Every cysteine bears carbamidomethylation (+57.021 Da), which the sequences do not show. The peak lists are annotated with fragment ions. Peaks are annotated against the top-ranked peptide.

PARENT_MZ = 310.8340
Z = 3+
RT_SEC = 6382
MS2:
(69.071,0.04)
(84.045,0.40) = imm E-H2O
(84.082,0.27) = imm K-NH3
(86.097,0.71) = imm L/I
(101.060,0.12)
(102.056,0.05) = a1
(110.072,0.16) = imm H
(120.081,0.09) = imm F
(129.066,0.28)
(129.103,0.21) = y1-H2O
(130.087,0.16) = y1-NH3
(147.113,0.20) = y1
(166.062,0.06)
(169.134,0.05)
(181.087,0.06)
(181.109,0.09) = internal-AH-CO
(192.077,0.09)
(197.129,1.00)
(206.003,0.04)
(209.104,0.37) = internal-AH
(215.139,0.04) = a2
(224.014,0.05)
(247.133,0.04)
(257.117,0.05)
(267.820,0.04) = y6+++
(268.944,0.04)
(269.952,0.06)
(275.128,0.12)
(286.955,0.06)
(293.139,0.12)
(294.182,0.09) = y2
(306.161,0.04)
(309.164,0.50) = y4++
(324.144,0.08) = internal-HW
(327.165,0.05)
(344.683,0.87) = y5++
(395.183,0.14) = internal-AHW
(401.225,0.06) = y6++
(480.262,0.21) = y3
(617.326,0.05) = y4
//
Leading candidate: EIAHWFK - 99%
Mods: none | Formula: C46H63N11O10 | Calculated mass: 929.4759 Da | Mass error: +4.5 ppm | Intensity explained: 67% | Bond coverage: 6 of 6 | Species: Caenorhabditis elegans | Neutral mass: 929.480 Da | Order taken from the database: none

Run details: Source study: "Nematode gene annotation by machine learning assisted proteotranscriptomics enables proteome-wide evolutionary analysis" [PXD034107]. The origin of the sample is Caenorhabditis elegans. Protease used: trypsin. Fragmentation: HCD; instrument: Q Exactive.